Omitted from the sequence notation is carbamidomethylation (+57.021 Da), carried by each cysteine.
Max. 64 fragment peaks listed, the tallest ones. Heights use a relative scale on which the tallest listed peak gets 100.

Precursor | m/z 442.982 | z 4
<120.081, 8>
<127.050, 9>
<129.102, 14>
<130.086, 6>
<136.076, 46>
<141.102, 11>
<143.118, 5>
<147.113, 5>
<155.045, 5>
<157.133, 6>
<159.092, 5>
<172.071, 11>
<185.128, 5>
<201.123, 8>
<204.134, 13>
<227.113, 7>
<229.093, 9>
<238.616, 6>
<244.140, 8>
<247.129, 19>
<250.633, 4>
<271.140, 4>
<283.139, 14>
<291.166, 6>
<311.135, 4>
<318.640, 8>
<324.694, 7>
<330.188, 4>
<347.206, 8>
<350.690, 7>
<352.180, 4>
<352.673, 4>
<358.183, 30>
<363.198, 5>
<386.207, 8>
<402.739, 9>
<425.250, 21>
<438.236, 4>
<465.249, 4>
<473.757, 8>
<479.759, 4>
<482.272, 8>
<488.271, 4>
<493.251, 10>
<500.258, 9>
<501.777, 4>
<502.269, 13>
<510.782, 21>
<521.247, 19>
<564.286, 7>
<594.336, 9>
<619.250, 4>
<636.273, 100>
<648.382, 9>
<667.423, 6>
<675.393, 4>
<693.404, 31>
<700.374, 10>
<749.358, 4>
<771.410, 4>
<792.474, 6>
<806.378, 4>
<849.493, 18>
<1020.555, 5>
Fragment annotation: none
Leading candidate: unidentified

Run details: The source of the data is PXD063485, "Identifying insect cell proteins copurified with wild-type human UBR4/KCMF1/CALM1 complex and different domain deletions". Species: Trichoplusia ni. Protein digestion was performed with trypsin. These are HCD spectra acquired on Orbitrap Exploris 480.